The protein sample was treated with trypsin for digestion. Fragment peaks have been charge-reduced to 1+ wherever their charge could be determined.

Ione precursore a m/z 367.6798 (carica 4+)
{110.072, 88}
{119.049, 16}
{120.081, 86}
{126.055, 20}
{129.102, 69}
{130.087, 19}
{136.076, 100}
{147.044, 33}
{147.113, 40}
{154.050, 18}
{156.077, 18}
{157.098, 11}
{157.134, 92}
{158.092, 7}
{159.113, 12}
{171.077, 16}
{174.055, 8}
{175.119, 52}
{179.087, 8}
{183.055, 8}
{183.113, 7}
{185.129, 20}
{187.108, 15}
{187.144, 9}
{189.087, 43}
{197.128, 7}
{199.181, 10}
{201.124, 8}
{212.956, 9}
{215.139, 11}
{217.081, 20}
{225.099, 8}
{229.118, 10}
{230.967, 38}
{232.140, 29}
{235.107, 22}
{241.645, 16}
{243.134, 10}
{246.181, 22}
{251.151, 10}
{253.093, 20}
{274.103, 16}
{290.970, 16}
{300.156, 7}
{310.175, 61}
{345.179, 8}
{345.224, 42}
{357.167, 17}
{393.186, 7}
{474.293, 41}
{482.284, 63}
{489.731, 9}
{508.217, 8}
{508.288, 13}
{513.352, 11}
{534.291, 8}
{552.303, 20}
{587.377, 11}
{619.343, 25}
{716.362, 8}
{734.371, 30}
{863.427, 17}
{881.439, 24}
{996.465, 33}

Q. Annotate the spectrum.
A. 110.072 immonium H, 120.081 immonium F, 482.284 y4, 310.175 y5++, 175.119 y1, 345.224 y3, 996.465 y8, 734.371 y6, 232.140 y2, 619.343 y5, 881.439 y7, 863.427 y7-H2O, 241.645 y4++, 274.103 internal SEG, 187.108 b2, 159.113 a2, 489.731 y8-H2O++, 716.362 y6-H2O, 158.092 y1-NH3

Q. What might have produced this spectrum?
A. VSEGVDFDHHLGR
Chance of being right: 0.99
Other contenders: none close

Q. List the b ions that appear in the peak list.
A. b2.

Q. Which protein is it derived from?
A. General transcription and DNA repair factor IIH helicase subunit XPD (LOC118274303, A0A2H1VL16, Spodoptera frugiperda), residues 604 to 616; it is shared, with other genes numbering 1.

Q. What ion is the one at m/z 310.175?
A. The ion observed at m/z 310.175 is y5++. It represents the last 5 residues (HHLGR), charge 2+.